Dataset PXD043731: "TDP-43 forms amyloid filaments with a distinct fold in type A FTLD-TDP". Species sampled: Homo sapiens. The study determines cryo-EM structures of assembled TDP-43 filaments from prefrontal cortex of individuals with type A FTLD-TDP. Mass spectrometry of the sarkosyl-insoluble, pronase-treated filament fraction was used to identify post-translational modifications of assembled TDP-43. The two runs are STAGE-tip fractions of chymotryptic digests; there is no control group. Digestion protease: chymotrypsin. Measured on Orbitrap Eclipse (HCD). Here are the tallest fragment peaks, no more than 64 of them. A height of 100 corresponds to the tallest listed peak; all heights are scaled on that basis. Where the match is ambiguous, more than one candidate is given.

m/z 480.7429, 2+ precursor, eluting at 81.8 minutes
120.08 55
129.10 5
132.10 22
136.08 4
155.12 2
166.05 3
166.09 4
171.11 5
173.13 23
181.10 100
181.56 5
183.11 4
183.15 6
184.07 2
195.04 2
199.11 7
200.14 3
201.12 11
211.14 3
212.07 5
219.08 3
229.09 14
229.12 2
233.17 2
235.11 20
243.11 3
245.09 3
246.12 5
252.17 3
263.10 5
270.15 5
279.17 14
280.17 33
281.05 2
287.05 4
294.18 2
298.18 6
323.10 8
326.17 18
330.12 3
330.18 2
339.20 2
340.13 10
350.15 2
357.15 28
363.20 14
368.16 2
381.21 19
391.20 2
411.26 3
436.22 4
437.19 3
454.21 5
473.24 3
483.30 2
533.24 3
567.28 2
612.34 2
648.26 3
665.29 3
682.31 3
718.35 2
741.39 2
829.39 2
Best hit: NNQPIDFL - 99%
Formula: C43H65N11O14
Calculated monoisotopic mass: 959.4712 Da
Precursor error: +0.0 ppm
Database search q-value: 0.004
Neutral mass: 959.471 Da
Order taken from the database: P4-I5
Marked peaks: immonium F (120.08); y1 (132.10); b2-NH3 (212.07); b2 (229.09); y2 (279.17); internal PID (326.17); internal QPI (339.20); b3-NH3 (340.13); b3 (357.15); internal PIDF (473.24); b5 (567.28); b6-NH3 (665.29); b6 (682.31); b7 (829.39)